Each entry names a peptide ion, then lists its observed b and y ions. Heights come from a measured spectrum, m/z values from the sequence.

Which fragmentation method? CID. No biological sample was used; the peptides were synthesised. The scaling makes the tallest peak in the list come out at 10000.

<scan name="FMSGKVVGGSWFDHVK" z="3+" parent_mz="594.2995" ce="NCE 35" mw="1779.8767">
<Mz>751.891 817.893 645.336 566.283 708.375 516.749 768.359 498.267 279.116 831.415 749.401 551.265 416.211 568.781 459.727 950.476 383.240 1032.490 679.864 699.829 650.333 863.444 806.423 323.171 1131.558 615.817 246.181 432.226 366.148 975.468 918.447 423.170 375.204 276.136 1230.627 1136.556 642.316 1358.722 1398.651 192.124</Mz>
<h>10000 1451 1003 889 667 657 467 408 401 390 387 368 363 316 310 309 286 272 267 260 247 190 185 165 157 154 150 131 120 112 105 103 94 69 58 42 31 3 3 2</h>
<ion>"y14++" "b15++" "y5" "y10++" "y13++" "y9++" "b14++" "y4" "b2" "y6" "b7" "b5" "y6++" "b11++" "y7++" "b10" "y3" "y9" "y12++" "b13++" "b6" "b9" "b8" "y5++" "y10" "y11++" "y2" "b9++" "b3" "y8" "y7" "b4" "b7++" "b5++" "y11" "b11" "b12++" "y12" "b13" "y3++"</ion>
</scan>

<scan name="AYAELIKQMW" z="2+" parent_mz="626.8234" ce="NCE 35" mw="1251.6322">
<Mz>1048.550 592.291 661.356 917.509 205.097 705.375 548.271 459.258 1018.539 336.138 818.459 435.187 947.502 789.451 464.196 235.108 306.145 524.778 509.773 591.305 395.229 474.255</Mz>
<h>10000 4277 3064 2974 2837 2712 1702 1307 1112 1003 870 687 673 630 586 490 400 383 348 217 91 35</h>
<ion>"b9" "y4" "b6" "b8" "y1" "y5" "b5" "b8++" "y8" "y2" "y6" "b4" "y7" "b7" "y3" "b2" "b3" "b9++" "y8++" "y9++" "b7++" "y7++"</ion>
</scan>

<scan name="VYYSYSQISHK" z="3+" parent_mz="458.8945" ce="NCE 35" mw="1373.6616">
<Mz>556.772 638.304 263.139 612.346 475.241 306.677 431.725 426.202 484.288 371.204 699.378 763.330 284.172 147.113 350.193 513.234 862.442 949.474 891.388 676.298</Mz>
<h>10000 2123 861 679 449 152 146 66 57 47 43 34 33 32 32 24 24 16 5 3</h>
<ion>"y9++" "y10++" "b2" "y5" "y8++" "y5++" "y7++" "b3" "y4" "y3" "y6" "b6" "y2" "y1" "y6++" "b4" "y7" "y8" "b7" "b5"</ion>
</scan>

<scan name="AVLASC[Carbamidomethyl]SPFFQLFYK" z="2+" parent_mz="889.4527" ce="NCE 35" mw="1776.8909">
<Mz>1089.577 1176.609 1423.672 1336.639 570.329 457.245 698.387 1321.661 845.456 310.176 1494.709 689.329 1468.729 1208.577 355.234 442.266 602.297 712.339 1080.518 284.197 1631.793 933.450 992.524 668.823 786.381 1607.793 545.292 588.808</Mz>
<h>10000 7261 4622 3264 2529 2499 2163 1650 1578 1532 1504 1466 1429 1302 1218 1055 1036 962 898 839 772 508 410 378 200 144 103 35</h>
<ion>"y8" "y9" "y11" "y10" "y4" "y3" "y5" "b12" "y6" "y2" "y12" "b7" "b13" "b11" "b4" "b5" "b6" "y11++" "b10" "b3" "b14" "b9" "y7" "y10++" "b8" "y13" "y8++" "y9++"</ion>
</scan>